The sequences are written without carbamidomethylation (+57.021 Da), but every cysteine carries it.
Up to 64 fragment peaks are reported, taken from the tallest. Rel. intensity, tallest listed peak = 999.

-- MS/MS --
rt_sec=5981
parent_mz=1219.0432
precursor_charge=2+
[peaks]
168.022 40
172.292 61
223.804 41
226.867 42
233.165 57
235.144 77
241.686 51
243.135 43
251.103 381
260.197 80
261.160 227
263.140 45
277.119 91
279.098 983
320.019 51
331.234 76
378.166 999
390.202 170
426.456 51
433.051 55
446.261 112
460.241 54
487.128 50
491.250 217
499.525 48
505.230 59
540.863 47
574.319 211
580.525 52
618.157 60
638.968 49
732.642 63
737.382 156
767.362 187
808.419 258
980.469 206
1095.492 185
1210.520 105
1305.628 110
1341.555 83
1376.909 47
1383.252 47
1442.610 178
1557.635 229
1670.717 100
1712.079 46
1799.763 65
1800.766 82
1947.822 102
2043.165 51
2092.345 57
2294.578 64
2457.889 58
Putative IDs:
1) DYVLFELDTMDDGDAYQDALK	almost certain, 99%
Mods: none
Molecular formula: C107H157N23O40S
Calculated mass: 2436.0679 Da
Mass error: +1.6 ppm
Share of listed intensity explained: 80%
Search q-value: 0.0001
Precursor neutral mass: 2436.072 Da
Order not fixed by the main ion series: D1-Y2, G13-D14, L20-K21
Ion assignments: 233.165 (LF-CO internal) | 235.144 (YV-CO internal) | 243.135 (EL internal) | 251.103 (a2) | 260.197 (y2) | 261.160 (LF internal) | 263.140 (YV internal) | 277.119 (FE internal) | 279.098 (b2) | 331.234 (y3) | 378.166 (b3) | 390.202 (LFE internal) | 446.261 (y4) | 491.250 (b4) | 505.230 (FELD internal) | 574.319 (y5) | 737.382 (y6) | 767.362 (b6) | 808.419 (y7) | 980.469 (y9) | 1095.492 (y10) | 1210.520 (y11) | 1341.555 (y12) | 1442.610 (y13) | 1557.635 (y14) | 1670.717 (y15) | 1799.763 (y16) | 1800.766 (y16 iso1)

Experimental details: The enzyme used for digestion was trypsin. Mass spectrometer used: Q Exactive.